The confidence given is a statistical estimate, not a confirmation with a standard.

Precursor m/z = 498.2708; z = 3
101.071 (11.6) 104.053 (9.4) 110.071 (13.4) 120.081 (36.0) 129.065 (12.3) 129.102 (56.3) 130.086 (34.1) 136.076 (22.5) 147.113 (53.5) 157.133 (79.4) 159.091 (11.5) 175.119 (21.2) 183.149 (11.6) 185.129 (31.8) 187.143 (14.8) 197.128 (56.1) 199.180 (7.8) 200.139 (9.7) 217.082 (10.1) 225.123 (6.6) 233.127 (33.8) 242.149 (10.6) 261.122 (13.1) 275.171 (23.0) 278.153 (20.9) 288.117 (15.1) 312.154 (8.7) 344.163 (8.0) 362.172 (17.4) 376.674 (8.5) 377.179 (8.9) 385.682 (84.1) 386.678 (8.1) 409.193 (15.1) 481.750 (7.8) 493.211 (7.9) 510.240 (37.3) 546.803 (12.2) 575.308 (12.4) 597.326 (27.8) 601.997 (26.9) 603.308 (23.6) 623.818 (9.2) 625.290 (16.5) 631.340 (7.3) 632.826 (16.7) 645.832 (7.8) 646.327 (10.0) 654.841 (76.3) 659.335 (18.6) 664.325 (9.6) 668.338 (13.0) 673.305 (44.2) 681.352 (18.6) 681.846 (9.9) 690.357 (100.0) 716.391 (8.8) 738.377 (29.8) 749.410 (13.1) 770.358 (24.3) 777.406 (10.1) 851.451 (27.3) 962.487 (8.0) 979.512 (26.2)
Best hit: LADTLQILAQEGAK with a sodium ion in place of a proton (+21.982 Da) (unlocalised) (confidence 90%)
From protein: Glutathione hydrolase 1 proenzyme (Ggt1, Q60928)
Position in protein: 212-225
Species: Mus musculus
Matched peaks: 147.113 -> y(1); 275.171 -> y(3); 625.290 -> y(6); 738.377 -> y(7); 851.451 -> y(8); 979.512 -> y(9); 546.803 -> y(10) 2+; 597.326 -> y(11) 2+; 654.841 -> y(12) 2+; 690.357 -> y(13) 2+; 185.129 -> b(2); 129.102 -> y(1)-H2O; 130.086 -> y(1)-NH3; 200.139 -> y(2)-H2O; 962.487 -> y(9)-NH3; 481.750 -> y(9)-NH3 2+; 645.832 -> y(12)-H2O 2+; 646.327 -> y(12)-NH3 2+; 681.352 -> y(13)-H2O 2+; 681.846 -> y(13)-NH3 2+; 157.133 -> a(2); 129.065 -> int. GA; 217.082 -> int. DT; 242.149 -> int. LQ; 288.117 -> int. ADT; 101.071 -> imm. Q

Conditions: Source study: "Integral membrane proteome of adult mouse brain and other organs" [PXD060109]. Taxon: Mus musculus. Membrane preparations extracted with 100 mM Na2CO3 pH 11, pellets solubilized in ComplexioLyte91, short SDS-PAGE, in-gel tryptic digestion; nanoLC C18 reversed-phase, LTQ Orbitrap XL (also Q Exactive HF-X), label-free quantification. Conditions of this sample: genotype: wild type; material: kidney; extract: integral membrane fraction (carbonate-extracted); time: adult. The proteins were cleaved with trypsin.